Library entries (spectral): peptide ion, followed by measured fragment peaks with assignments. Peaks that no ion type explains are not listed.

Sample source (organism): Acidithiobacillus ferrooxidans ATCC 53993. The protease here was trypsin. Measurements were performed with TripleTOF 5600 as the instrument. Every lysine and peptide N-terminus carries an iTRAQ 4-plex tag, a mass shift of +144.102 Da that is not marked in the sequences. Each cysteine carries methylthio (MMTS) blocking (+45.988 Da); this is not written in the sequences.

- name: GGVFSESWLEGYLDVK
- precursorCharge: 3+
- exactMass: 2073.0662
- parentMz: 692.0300
#m/z INTENSITY Annotation
120.0832 27.2 Imm-F
136.0775 38.9 Imm-Y
145.1108 22.3 tag ion
159.0915 48.0 Imm-W
259.1572 24.6 b2
291.2177 92.7 y1
301.1846 11.3 y4-17^2+
330.2256 42.6 a3
358.2181 77.1 b3
390.2820 97.4 y2
488.2843 11.7 y3-17
505.2958 100.0 b4
574.3018 16.9 b5-18
592.3256 23.2 b5
618.3971 47.2 y4
703.3538 29.4 b6-18
721.3615 54.8 b6
790.3862 70.6 b7-18
808.3876 76.2 b7
838.4644 43.3 y6
949.5093 15.0 y7-18
994.4822 28.1 b8
$$$$
Certainty: near certain

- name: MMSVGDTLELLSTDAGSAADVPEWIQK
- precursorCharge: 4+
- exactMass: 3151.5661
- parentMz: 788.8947
#m/z INTENSITY Annotation
159.0918 25.4 Imm-W
187.1083 14.6 int SV
243.1329 20.3 int LE
276.1520 11.8 b1
291.2174 76.3 y1
402.2500 65.8 y2-17
407.1912 13.4 b2
419.2709 46.5 y2
476.2087 27.0 b3-18
494.2195 43.2 b3
532.3499 35.9 y3
575.2727 49.0 b4-18
593.2891 38.1 b4
650.3111 28.3 b5
718.4308 51.8 y4
765.3309 94.6 b6
847.4633 14.8 y5
848.3760 61.3 b7-18
866.3910 83.3 b7
944.5265 100.0 y6
961.4551 35.3 b8-18
979.4601 34.3 b8
1080.5161 11.1 a9
1090.5179 14.6 b9-18
1108.4896 90.0 b9
1221.5980 29.1 b10
$$$$
Certainty: near certain

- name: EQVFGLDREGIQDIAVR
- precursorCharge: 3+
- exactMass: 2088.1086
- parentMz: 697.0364
#m/z INTENSITY Annotation
158.0934 23.1 y1-17
175.1207 40.8 y1
257.1569 24.0 y2-17
274.1527 48.8 b1
374.2209 31.8 a2
458.3142 100.0 y4
501.2786 57.7 b3
573.3283 33.1 y5
631.3325 24.6 b4-17
648.3395 23.8 b4
687.3461 41.7 b5-18
701.3803 51.0 y6
807.4210 33.3 b13-18^2+
871.4877 44.2 y8
1000.5257 27.2 y9
1156.6545 21.7 y10
1254.6512 35.2 y11-17
1271.6621 72.4 y11
1588.8660 22.0 y14
1631.7944 70.5 b13
1815.9546 31.0 b15
$$$$
Certainty: near certain